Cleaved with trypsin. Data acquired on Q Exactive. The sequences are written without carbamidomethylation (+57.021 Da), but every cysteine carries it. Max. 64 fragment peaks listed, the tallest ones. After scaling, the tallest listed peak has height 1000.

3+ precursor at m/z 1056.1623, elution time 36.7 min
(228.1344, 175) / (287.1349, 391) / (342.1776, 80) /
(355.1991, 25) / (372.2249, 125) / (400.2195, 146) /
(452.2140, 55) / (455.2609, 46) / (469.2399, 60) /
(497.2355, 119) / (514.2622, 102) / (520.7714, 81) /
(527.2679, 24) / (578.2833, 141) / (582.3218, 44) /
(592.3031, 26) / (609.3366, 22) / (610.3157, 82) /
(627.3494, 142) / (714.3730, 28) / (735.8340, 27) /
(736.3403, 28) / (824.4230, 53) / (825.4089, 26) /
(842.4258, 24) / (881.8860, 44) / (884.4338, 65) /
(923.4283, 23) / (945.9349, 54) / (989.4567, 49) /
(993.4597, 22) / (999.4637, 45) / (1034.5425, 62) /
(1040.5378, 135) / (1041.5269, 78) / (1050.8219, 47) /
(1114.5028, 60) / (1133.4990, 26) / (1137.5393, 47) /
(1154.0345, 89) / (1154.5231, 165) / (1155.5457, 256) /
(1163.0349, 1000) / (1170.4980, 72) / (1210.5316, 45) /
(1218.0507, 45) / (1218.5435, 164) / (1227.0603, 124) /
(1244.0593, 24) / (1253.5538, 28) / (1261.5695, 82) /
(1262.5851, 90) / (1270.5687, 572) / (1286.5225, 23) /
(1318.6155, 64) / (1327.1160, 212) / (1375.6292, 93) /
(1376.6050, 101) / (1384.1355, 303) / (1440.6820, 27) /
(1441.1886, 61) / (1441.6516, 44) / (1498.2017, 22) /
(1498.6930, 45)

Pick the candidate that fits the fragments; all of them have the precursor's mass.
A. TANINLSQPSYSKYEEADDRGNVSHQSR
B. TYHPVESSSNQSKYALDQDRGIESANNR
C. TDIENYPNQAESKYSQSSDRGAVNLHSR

Candidate A.

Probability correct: 99%
Matched peaks: 1163.0349 y20 2+, 287.1349 b3, 1384.1355 y24 2+, 1155.5457 y10, 1327.1160 y23 2+, 228.1344 int(NI), 1154.5231 y20-NH3 2+, 1218.5435 b22-H2O 2+, 400.2195 b4, 627.3494 b6, 578.2833 y10 2+, 1040.5378 y9, 372.2249 a4, 1227.0603 y21 2+, 497.2355 b5-NH3, 514.2622 b5, 1375.6292 y24-NH3 2+, 1154.0345 y20-H2O 2+, 1261.5695 y22-H2O 2+, 610.3157 b6-NH3, 520.7714 y9 2+, 342.1776 int(NIN), 884.4338 y8, 1318.6155 y23-NH3 2+, 1441.1886 y25 2+ isotope, 1114.5028 y19 2+, 945.9349 y16 2+, 824.4230 b8-H2O, 989.4567 y17 2+, 1137.5393 y10-H2O, 455.2609 int(NINL), 1218.0507 y21-H2O 2+, 881.8860 y15 2+, 1253.5538 y11-NH3, 714.3730 b7, 736.3403 y13 2+ isotope, 735.8340 y13 2+, 1440.6820 y25 2+, 825.4089 b8-NH3, 527.2679 y4, 842.4258 b8, 609.3366 b6-H2O